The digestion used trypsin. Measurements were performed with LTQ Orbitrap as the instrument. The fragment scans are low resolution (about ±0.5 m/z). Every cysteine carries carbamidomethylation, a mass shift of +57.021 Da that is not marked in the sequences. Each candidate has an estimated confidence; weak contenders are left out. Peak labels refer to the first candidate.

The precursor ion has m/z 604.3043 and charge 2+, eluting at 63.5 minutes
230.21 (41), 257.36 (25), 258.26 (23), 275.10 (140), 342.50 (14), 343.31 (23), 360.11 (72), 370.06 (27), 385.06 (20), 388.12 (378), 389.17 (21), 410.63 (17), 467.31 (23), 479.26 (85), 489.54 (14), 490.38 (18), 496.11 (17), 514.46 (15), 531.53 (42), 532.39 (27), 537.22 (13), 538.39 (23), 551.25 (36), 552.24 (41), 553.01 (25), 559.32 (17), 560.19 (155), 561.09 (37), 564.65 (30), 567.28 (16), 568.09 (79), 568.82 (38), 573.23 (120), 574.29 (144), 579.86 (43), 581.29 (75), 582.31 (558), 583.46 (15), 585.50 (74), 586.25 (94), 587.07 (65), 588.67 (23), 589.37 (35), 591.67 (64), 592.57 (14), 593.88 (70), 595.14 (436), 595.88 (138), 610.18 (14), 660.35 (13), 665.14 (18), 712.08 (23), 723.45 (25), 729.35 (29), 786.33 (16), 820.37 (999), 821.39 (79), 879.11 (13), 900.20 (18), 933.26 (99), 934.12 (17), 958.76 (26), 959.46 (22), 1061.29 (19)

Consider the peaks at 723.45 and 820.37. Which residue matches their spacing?
The gap is 96.92, which matches proline (P), residue mass 97.05.

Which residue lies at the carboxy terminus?
That is lysine (K).

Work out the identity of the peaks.
479.26 y4
723.45 y6
820.37 y7
388.12 b3
729.35 b6
370.06 b3-H2O
581.29 b5-NH3
360.11 a3
275.10 y2 or b2
933.26 b8 or y8
595.14 precursor-H2O++
389.17 b3 iso1
821.39 y7 iso1

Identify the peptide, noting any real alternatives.
CNIPIMGFQK (very high)